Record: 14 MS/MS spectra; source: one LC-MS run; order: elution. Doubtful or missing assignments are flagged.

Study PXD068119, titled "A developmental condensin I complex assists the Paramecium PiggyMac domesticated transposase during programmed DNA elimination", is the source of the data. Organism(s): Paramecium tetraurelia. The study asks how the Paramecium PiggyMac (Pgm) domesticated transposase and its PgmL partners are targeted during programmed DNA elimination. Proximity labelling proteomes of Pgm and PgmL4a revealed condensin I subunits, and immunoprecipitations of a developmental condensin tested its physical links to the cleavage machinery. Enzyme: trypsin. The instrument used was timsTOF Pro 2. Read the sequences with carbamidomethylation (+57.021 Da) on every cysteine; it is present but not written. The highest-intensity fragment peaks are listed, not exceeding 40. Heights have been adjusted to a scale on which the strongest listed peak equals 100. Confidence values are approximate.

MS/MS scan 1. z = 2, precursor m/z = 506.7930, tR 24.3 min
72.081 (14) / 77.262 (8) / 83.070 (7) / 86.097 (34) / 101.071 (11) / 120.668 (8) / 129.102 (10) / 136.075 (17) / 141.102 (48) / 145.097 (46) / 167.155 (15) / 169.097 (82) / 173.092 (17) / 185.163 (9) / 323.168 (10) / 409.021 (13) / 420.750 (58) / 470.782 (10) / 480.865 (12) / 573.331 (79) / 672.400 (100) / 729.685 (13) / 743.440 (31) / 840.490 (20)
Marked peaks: 72.081: Imm-V, 86.097: Imm-L/I, 129.102: y1-H2O, 141.102: internal-AP-CO, 145.097: a2, 169.097: internal-AP, 173.092: b2, 323.168: b4-H2O, 420.750: y10^2+, 573.331: y7, 672.400: y8, 743.440: y9, 840.490: y10
Ranking: {"TAPAVGAAGGLK": "90%"}
Calculated monoisotopic mass: 1011.5713 Da | Intensity explained: 82% | Residues whose order the peaks leave open: T1-A2, G6-K12

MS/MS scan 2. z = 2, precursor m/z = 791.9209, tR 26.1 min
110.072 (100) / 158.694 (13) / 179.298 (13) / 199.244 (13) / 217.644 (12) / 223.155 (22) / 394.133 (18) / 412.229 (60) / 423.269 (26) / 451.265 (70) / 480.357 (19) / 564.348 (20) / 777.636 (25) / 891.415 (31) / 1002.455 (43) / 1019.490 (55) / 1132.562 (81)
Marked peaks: 110.072: Imm-H, 412.229: y3, 423.269: a4, 451.265: b4, 564.348: b5, 1002.455: y9-NH3, 1019.490: y9, 1132.562: y10
Ranking: {"LSLHIQSASYAHQK": "90%"}
Calculated monoisotopic mass: 1581.8263 Da | Intensity explained: 73% | Residues whose order the peaks leave open: L1-H4, Q6-A11, H12-K14

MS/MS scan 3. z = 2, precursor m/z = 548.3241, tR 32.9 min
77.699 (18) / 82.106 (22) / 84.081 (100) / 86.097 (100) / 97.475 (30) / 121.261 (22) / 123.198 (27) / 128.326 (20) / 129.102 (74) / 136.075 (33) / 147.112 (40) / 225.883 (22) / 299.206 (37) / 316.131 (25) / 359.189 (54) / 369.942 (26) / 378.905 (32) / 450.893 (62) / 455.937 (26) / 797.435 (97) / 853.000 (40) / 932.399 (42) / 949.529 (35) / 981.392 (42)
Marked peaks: 84.081: Imm-K-NH3, 86.097: Imm-L/I, 129.102: y1-H2O, 147.112: y1, 299.206: b3, 359.189: y3, 797.435: y7, 949.529: b9
Ranking: {"KGIPIEVPDK": "90%"}
Calculated monoisotopic mass: 1094.6336 Da | Intensity explained: 52% | Residues whose order the peaks leave open: K1-I3, P4-V7, P8-D9

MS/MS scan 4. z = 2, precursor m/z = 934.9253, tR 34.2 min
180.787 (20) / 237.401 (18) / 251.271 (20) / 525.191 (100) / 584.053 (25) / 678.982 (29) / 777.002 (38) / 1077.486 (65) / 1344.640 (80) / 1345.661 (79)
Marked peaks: 525.191: b4, 1077.486: y10, 1344.640: y13
Ranking: {"[Acetyl]-SEEHPAVVIDNGSGQCK": "60%"}

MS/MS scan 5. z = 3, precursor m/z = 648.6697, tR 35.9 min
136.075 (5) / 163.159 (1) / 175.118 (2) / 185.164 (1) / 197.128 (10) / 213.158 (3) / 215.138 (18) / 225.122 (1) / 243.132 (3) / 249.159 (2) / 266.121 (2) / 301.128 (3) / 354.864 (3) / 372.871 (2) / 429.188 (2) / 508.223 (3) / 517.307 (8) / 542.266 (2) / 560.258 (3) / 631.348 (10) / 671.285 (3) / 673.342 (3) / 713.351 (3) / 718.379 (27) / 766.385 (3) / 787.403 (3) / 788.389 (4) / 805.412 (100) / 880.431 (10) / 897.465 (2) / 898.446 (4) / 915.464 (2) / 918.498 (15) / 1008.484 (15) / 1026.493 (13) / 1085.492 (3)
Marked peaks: 136.075: Imm-Y, 175.118: y1, 215.138: a2, 225.122: b2-H2O, 243.132: b2, 266.121: internal-HQ, 301.128: internal-YH, 429.188: internal-YHQ, 508.223: internal-HQNQ, 517.307: y4, 542.266: internal-LYHQ, 631.348: y5, 718.379: y6, 766.385: b6-H2O, 787.403: y7-H2O, 788.389: y7-NH3, 805.412: y7, 880.431: b7-H2O, 918.498: y8, 1008.484: b8-H2O, 1026.493: b8
Ranking: {"EILYHQNQISSNTQLR": "99%"}
Calculated monoisotopic mass: 1942.9861 Da | Intensity explained: 85% | Residues whose order the peaks leave open: E1-I2, L3-Q8, T13-L15

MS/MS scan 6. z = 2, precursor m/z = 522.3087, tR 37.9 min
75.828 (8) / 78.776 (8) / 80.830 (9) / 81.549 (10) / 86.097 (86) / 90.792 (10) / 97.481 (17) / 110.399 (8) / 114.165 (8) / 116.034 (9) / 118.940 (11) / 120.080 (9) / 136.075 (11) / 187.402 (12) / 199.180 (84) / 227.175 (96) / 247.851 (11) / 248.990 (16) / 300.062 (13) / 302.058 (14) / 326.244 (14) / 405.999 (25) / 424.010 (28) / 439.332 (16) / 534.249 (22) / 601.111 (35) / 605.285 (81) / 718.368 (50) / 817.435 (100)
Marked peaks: 86.097: Imm-L/I, 199.180: a2, 227.175: b2, 326.244: b3, 439.332: b4, 534.249: y5, 605.285: y6, 718.368: y7, 817.435: y8
Ranking: {"LLVLAGQSDK": "90%"}
Calculated monoisotopic mass: 1042.6023 Da | Intensity explained: 67% | Residues whose order the peaks leave open: G6-K10

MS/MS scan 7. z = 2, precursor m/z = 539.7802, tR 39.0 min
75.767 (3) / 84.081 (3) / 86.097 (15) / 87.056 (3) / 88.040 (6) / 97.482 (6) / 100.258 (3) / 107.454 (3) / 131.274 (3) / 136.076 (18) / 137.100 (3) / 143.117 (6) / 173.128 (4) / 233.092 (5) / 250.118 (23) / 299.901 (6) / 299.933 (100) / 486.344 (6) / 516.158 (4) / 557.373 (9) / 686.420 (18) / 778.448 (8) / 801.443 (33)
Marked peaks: 86.097: Imm-L/I, 87.056: a1, 88.040: Imm-D, 136.076: Imm-Y, 250.118: a2, 486.344: y4, 557.373: y5, 686.420: y6, 801.443: y7
Ranking: {"NYDEAVLVR": "99%"}
Calculated monoisotopic mass: 1077.5455 Da | Intensity explained: 45% | Residues whose order the peaks leave open: N1-Y2, V6-R9

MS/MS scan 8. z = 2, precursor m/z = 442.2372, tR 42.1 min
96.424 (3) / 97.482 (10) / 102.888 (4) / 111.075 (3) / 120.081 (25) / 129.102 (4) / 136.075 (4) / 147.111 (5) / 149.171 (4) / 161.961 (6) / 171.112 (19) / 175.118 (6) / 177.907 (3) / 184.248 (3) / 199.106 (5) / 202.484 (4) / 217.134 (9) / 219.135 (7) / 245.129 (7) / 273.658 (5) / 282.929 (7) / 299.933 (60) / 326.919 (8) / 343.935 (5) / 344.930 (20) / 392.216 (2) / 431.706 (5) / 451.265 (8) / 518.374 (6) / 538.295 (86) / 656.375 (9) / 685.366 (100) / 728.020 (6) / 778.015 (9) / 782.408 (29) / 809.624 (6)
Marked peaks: 120.081: Imm-F, 136.075: Imm-Y, 171.112: a2, 175.118: y1, 199.106: b2, 217.134: internal-PF-CO, 245.129: internal-PF, 451.265: y3, 538.295: y4, 685.366: y5, 782.408: y6
Ranking: {"TPFSIYR": "95%"}
Calculated monoisotopic mass: 882.4600 Da | Intensity explained: 59% | Residues whose order the peaks leave open: I5-Y6

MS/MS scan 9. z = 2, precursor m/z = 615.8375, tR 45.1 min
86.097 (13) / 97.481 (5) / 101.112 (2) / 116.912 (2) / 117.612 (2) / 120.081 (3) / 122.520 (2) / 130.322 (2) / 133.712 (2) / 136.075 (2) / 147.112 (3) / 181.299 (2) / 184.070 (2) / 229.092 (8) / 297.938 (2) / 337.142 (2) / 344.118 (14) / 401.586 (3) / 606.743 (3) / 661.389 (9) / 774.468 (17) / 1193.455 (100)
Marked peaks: 86.097: Imm-L/I, 147.112: y1, 229.092: b2, 344.118: b3, 661.389: y7, 774.468: y8
Ranking: {"NNDIISGSIAVK": "90%"}
Calculated monoisotopic mass: 1229.6616 Da | Intensity explained: 32% | Residues whose order the peaks leave open: S6-V11

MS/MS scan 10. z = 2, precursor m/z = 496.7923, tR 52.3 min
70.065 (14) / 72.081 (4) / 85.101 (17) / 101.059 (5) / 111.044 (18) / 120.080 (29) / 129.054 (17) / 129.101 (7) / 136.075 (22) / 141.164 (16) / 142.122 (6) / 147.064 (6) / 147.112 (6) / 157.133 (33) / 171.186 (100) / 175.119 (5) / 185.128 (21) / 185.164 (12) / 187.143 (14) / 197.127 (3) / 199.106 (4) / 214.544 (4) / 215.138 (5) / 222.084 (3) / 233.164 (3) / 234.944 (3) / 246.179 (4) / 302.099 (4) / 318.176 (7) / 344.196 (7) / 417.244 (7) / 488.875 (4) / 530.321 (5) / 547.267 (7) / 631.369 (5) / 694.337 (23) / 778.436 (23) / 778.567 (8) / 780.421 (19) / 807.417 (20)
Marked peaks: 72.081: Imm-V, 120.080: Imm-F, 129.101: y1-H2O, 147.112: y1, 187.143: a2, 197.127: b2-H2O, 215.138: b2, 318.176: y3, 344.196: b3-H2O, 417.244: y4, 631.369: y6, 778.436: y7
Ranking: {"LTFTLVGNK": "99%"}
Calculated monoisotopic mass: 991.5702 Da | Intensity explained: 22% | Residues whose order the peaks leave open: L1-T2, T4-L5, G7-N8

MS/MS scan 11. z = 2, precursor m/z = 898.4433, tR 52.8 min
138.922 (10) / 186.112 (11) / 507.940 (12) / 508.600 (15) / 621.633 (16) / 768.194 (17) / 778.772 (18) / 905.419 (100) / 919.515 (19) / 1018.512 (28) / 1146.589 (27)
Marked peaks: 905.419: y7, 1018.512: y8, 1146.589: y9
Ranking: {"LGTNYTQLPVNCPYR": "60%"}

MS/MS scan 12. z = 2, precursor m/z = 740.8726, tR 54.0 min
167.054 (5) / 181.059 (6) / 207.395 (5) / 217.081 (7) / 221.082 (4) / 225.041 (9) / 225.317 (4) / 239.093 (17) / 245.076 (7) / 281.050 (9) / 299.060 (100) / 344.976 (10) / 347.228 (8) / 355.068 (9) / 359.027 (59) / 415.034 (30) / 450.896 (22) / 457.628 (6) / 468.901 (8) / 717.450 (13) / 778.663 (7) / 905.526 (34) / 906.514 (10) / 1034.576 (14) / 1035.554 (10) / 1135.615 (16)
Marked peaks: 217.081: a2, 245.076: b2, 347.228: y3, 717.450: y7, 905.526: y9, 1034.576: y10, 1135.615: y11
Ranking: {"DETTETSGSLLSIK": "90%"}
Calculated monoisotopic mass: 1479.7304 Da | Intensity explained: 23% | Residues whose order the peaks leave open: D1-E2, T6-S7, G8-L11, S12-K14

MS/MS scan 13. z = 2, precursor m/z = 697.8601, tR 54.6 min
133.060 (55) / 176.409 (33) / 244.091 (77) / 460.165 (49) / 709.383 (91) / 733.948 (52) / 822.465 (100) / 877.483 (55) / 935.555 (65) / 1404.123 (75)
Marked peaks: 244.091: b2, 460.165: b4, 709.383: y6, 822.465: y7, 935.555: y8
Ranking: {"DQDTLIYQGITK": "90%"}
Calculated monoisotopic mass: 1393.7089 Da | Intensity explained: 59% | Residues whose order the peaks leave open: D1-Q2, D3-T4, Y7-K12

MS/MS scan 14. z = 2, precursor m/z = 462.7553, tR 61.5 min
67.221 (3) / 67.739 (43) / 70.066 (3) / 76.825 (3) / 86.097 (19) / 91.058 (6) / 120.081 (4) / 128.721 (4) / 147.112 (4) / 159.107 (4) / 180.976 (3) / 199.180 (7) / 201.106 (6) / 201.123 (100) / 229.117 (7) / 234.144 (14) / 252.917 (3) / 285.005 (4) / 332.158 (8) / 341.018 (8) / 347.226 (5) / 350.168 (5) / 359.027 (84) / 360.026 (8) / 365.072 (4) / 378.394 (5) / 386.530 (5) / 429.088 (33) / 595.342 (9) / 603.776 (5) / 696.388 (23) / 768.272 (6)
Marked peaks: 86.097: Imm-L/I, 120.081: Imm-F, 147.112: y1, 201.123: a2, 229.117: b2, 234.144: y2, 332.158: internal-TTF-H2O, 347.226: y3, 350.168: internal-TTF, 595.342: y5, 696.388: y6
Ranking: {"DLTTFLSK": "98%"}
Calculated monoisotopic mass: 923.4964 Da | Intensity explained: 44% | Residues whose order the peaks leave open: D1-L2, T4-F5